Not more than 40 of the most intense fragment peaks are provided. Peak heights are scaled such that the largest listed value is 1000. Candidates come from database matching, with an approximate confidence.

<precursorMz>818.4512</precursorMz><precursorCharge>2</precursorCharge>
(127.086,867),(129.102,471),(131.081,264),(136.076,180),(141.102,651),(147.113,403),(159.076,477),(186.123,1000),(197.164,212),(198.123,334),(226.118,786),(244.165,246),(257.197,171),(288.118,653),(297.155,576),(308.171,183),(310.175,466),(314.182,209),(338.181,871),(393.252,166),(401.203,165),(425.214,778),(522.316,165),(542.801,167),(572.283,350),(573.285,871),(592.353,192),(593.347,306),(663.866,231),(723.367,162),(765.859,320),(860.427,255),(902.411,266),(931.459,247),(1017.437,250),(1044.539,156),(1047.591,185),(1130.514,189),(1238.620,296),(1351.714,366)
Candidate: K[+57.0215]VIGHLAHGNLEYK (about even); else [+57.0215]-KVIGHLAHGNLEYK (less likely)
Localization is not certain.
Protein match: ATP synthase gamma chain (atpG, P0ABA8)
Protein positions: 51-64
Protein's organism: Escherichia coli
Neutral mass: 1634.888 Da
Fragment annotation, taking the likeliest candidate:
(127.086,867) ?,(129.102,471) y1-H2O,(131.081,264) ?,(136.076,180) Y immonium,(141.102,651) ?,(147.113,403) y1,(159.076,477) ?,(186.123,1000) ?,(197.164,212) ?,(198.123,334) ?,(226.118,786) ?,(244.165,246) ?,(257.197,171) a2,(288.118,653) ?,(297.155,576) ?,(308.171,183) int IGH,(310.175,466) y2,(314.182,209) ?,(338.181,871) ?,(393.252,166) ?,(401.203,165) ?,(425.214,778) ?,(522.316,165) ?,(542.801,167) b10++,(572.283,350) ?,(573.285,871) ?,(592.353,192) b5,(593.347,306) ?,(663.866,231) b12++,(723.367,162) y6,(765.859,320) ?,(860.427,255) y7,(902.411,266) ?,(931.459,247) y8,(1017.437,250) ?,(1044.539,156) y9,(1047.591,185) ?,(1130.514,189) ?,(1238.620,296) y11,(1351.714,366) y12

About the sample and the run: The sample material stems from Escherichia coli. The digesting enzyme was trypsin. Fragmentation was carried out by HCD, with Q Exactive as the instrument.